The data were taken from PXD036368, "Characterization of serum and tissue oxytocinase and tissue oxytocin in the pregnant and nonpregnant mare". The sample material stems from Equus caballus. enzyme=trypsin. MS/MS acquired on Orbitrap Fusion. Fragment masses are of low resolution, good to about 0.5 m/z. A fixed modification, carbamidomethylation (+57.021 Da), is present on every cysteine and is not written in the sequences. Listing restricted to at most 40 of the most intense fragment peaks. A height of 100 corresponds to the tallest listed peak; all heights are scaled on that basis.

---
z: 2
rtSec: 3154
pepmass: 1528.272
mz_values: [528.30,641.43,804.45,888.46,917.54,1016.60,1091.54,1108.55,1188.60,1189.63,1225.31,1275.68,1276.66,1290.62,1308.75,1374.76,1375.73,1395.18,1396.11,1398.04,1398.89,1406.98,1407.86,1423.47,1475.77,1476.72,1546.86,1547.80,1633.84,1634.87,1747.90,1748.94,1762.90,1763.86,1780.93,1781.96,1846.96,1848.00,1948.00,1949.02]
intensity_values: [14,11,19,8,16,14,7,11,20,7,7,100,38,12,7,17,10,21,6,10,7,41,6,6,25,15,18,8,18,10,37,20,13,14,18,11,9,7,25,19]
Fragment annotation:
mz,ion
528.30,y5
641.43,y6 +I
804.45,y7 +Y
917.54,y8 +L
1016.60,y9 +V
1188.60,y11 +GD
1275.68,y12 +S
1374.76,y13 +V
1475.77,y14 +T
1546.86,y15 +A
1633.84,y16 +S
1747.90,y17 +N
1846.96,y18 +V
1948.00,y19 +T
1406.98,y27^2
888.46,b8
1108.55,b10 +GY
1308.75,b12 +TV
1780.93,b17
1091.54,b10-NH3
1290.62,b12-H2O
1762.90,b17-H2O
1189.63,y11 isotope
1276.66,y12 isotope
1375.73,y13 isotope
1476.72,y14 isotope
1547.80,y15 isotope
1634.87,y16 isotope
1748.94,y17 isotope
1781.96,b17 isotope
1848.00,y18 isotope
1949.02,y19 isotope
First choice: NEPLASYLGYTVNSATVSGDVLYIAGQPR [99%]
Modified residues: none
Theoretical neutral mass: 3054.5298 Da
Explained intensity: 89%
From protein: Integrin alpha-1 (ITGA1, F6SHD8)
Protein positions: 458-486
Observed mass: 3054.529 Da